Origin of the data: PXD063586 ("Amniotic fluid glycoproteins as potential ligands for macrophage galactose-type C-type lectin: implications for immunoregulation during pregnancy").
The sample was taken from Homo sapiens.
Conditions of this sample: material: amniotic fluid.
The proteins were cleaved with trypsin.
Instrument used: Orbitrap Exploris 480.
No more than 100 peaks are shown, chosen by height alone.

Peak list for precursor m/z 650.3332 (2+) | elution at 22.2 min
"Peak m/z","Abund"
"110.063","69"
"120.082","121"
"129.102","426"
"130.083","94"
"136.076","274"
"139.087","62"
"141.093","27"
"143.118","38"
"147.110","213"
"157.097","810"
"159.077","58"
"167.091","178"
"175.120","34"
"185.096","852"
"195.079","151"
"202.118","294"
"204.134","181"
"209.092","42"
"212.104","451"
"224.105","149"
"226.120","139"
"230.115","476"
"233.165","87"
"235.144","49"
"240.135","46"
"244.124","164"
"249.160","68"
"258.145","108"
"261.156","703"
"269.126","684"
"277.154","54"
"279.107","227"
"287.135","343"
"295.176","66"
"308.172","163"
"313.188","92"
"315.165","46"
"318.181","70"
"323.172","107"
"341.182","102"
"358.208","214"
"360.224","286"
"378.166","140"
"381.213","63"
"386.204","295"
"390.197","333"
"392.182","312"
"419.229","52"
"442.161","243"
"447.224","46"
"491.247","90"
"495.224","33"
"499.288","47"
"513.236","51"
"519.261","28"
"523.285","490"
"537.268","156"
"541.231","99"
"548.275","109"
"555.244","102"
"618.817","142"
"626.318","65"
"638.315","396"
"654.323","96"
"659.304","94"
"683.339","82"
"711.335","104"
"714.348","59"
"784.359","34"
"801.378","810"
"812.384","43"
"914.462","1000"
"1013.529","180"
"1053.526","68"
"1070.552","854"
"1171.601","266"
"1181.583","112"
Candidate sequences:
1. [Carbamidomethyl]-ATGVLYDYVNK | fairly high
Calculated mass: 1298.6507 Da
Error: +0.9 ppm
Cleavages seen: 10 of 10
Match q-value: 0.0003
Peak annotations: 129.102 = y1-H2O; 136.076 = imm(Y); 147.110 = y1; 157.097 = internal-GV; 159.077 = internal-TG; 202.118 = a2; 212.104 = b2-H2O; 230.115 = b2; 240.135 = internal-TGV-H2O; 249.160 = internal-LY-CO; 258.145 = internal-TGV; 261.156 = y2; 269.126 = b3-H2O; 277.154 = internal-LY; 287.135 = b3; 358.208 = a4; 360.224 = y3; 378.166 = internal-DYV; 386.204 = b4; 392.182 = internal-LYD; 442.161 = internal-YDY; 491.247 = internal-VLYD; 499.288 = b5; 523.285 = y4; 541.231 = internal-YDYV; 555.244 = internal-LYDY; 638.315 = y5; 784.359 = y6-NH3; 801.378 = y6; 914.462 = y7; 1013.529 = y8; 1053.526 = y9-NH3; 1070.552 = y9; 1171.601 = y10